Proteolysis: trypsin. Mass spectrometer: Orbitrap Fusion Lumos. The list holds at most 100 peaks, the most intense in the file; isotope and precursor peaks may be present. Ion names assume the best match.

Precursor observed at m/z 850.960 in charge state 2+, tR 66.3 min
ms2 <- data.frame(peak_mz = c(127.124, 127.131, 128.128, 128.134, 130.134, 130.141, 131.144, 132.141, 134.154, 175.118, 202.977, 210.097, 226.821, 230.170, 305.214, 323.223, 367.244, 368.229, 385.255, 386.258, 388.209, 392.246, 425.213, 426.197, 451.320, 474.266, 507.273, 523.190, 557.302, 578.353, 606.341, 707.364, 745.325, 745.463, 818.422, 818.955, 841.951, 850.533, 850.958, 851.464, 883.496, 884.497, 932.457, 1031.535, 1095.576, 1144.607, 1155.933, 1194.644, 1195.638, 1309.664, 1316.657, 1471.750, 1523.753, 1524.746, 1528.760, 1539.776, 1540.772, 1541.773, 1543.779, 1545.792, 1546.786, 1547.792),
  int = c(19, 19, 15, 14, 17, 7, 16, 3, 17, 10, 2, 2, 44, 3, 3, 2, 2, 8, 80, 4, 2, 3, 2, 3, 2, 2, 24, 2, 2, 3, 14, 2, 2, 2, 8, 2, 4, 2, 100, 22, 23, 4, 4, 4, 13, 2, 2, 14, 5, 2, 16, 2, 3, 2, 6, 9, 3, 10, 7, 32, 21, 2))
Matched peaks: 127.124 [reporter ion], 127.131 [reporter ion], 128.128 [reporter ion], 128.134 [reporter ion], 130.134 [reporter ion], 130.141 [reporter ion], 131.144 [reporter ion], 132.141 [reporter ion], 134.154 [reporter ion], 175.118 [y1], 305.214 [intact tag], 367.244 [y3-H2O], 368.229 [y3-NH3], 385.255 [y3], 386.258 [y3 isotope], 392.246 [b1], 426.197 [int VPDN], 507.273 [b2], 557.302 [y5], 606.341 [b3], 818.422 [b5], 841.951 [p-H2O^2], 850.958 [p^2], 851.464 [p^2 isotope], 883.496 [y8], 884.497 [y8 isotope], 932.457 [b6], 1031.535 [b7], 1095.576 [y10], 1144.607 [b8], 1194.644 [y11], 1195.638 [y11 isotope], 1309.664 [y12], 1316.657 [b10]
Peptide candidates: {"[TMTpro]-SDVPDNVIGDPLR": "secure"}
Chemical formula: C67[13C]7H122N18[15N]2O25
Explained intensity: 74%
Backbone bonds with an ion: 9 of 12
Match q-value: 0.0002
Order not fixed by the main ion series: P4-D5, G9-D10, P11-L12